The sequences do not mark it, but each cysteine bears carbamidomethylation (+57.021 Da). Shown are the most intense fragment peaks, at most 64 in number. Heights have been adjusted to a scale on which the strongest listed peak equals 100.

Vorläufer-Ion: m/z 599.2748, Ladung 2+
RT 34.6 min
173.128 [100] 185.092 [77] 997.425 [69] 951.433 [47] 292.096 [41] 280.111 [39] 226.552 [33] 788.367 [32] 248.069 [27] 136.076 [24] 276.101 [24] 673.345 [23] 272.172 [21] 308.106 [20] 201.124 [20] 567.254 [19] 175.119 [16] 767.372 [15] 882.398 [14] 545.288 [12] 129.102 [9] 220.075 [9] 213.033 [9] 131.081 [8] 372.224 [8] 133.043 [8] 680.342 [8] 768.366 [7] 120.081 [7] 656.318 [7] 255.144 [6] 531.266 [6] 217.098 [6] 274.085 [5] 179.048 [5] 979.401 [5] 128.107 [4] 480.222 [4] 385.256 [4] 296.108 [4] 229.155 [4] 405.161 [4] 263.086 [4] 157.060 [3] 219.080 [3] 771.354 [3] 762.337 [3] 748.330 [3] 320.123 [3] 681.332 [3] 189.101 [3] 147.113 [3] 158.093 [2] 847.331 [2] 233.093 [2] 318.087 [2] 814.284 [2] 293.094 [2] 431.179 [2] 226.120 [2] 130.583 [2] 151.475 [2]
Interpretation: TVDDSISSSMR [near certain, 99%]
Matched intensity: 31%; Bond coverage: 7 of 10; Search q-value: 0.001; Specificity: one end was not made by the enzyme
Assignments: a2 at 173.128; y9 at 997.425; b2 at 201.124; y5 at 567.254; y1 at 175.119; y7 at 767.372; y8 at 882.398; y6 at 680.342; y4 at 480.222; y1-NH3 at 158.093; b4 at 431.179

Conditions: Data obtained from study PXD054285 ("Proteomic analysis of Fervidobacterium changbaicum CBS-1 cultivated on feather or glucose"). Origin (species): Fervidobacterium changbaicum. Digested with trypsin. Spectrometer: Orbitrap Exploris 480.